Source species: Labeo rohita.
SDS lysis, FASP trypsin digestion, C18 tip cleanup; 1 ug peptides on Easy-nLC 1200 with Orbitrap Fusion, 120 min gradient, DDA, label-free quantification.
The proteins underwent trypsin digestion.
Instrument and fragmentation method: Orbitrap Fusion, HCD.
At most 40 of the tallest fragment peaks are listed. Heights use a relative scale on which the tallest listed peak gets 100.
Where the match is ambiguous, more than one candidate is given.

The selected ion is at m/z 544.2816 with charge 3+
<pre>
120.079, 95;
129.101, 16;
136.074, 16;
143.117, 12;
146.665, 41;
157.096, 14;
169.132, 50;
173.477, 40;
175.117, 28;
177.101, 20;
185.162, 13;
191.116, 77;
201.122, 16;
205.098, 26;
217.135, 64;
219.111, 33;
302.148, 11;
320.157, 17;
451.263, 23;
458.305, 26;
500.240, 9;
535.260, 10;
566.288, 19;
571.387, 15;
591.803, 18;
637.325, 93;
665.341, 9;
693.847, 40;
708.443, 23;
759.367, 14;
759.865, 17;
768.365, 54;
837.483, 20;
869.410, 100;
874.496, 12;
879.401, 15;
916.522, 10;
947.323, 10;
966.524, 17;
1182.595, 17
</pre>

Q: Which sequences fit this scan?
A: IMGFSEEEHIGLLR
Estimated confidence: 99%
Competing matches: none

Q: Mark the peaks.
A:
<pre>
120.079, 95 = Imm-F;
129.101, 16 = unassigned;
136.074, 16 = unassigned;
143.117, 12 = unassigned;
146.665, 41 = unassigned;
157.096, 14 = unassigned;
169.132, 50 = unassigned;
173.477, 40 = unassigned;
175.117, 28 = y1;
177.101, 20 = unassigned;
185.162, 13 = unassigned;
191.116, 77 = unassigned;
201.122, 16 = unassigned;
205.098, 26 = unassigned;
217.135, 64 = a2;
219.111, 33 = unassigned;
302.148, 11 = b3;
320.157, 17 = unassigned;
451.263, 23 = unassigned;
458.305, 26 = y4;
500.240, 9 = unassigned;
535.260, 10 = unassigned;
566.288, 19 = unassigned;
571.387, 15 = y5;
591.803, 18 = y10 2+;
637.325, 93 = unassigned;
665.341, 9 = y11 2+;
693.847, 40 = y12 2+;
708.443, 23 = y6;
759.367, 14 = y13 2+;
759.865, 17 = y13 2+ isotope;
768.365, 54 = unassigned;
837.483, 20 = y7;
869.410, 100 = unassigned;
874.496, 12 = unassigned;
879.401, 15 = unassigned;
916.522, 10 = unassigned;
947.323, 10 = unassigned;
966.524, 17 = y8;
1182.595, 17 = y10
</pre>
Probable second peptide in the scan: AFTMADYLR (2+, m/z 544.27): b2 219.111, b3 320.157, y3 451.263, y4 566.288, y5 637.325, y6 768.365, y7 869.410